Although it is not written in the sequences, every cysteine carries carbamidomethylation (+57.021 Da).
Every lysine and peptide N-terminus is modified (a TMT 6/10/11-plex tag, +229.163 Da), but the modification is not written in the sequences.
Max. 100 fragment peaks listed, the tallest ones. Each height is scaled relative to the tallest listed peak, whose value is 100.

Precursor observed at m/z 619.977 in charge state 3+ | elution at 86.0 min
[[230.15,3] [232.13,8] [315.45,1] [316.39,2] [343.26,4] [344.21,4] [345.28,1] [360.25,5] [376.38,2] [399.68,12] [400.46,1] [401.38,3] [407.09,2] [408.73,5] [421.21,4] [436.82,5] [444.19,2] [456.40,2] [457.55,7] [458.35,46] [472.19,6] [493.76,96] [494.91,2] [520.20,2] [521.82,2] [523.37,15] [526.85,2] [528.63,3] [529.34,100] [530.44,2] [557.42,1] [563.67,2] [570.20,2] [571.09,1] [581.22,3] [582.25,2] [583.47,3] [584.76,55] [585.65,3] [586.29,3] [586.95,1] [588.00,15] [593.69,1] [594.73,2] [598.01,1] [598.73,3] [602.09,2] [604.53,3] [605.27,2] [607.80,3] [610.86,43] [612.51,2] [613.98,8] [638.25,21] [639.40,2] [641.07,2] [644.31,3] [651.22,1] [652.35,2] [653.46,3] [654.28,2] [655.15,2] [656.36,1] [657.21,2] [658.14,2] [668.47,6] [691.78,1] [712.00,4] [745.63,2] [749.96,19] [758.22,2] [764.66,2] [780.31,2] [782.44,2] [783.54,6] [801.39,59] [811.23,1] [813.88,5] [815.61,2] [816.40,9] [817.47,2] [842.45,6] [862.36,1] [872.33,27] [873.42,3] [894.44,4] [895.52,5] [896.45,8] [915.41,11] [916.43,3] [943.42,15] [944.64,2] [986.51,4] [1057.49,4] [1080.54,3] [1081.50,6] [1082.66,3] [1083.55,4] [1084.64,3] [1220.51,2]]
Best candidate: EDGLTAVAAYDYQGR [very high]
Calculated monoisotopic mass: 1856.9107 Da | Matched intensity: 68% | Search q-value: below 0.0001 | Species: Mus musculus | Precursor neutral mass: 1856.909 Da
Fragment ions:
232.13: y2
360.25: y3
436.82: y7 2+
458.35: b7 2+
472.19: y8 2+
493.76: b8 2+
521.82: y9 2+
523.37: y4
529.34: b9 2+
607.80: y11 2+
610.86: b10 2+
613.98: prec-H2O 3+
638.25: y5
639.40: y5 isotope
644.31: b4
668.47: b11 2+
749.96: b12 2+
801.39: y6
813.88: b13 2+
816.40: b6
817.47: b6 isotope
842.45: b14 2+
872.33: y7
873.42: y7 isotope
915.41: b7
916.43: b7 isotope
943.42: y8
986.51: b8
1057.49: b9

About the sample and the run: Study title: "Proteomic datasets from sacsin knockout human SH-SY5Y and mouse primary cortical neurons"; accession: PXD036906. Taxon: Mus musculus. Protease used: trypsin. Fragmentation by CID. Fragment tolerance: 0.5 m/z.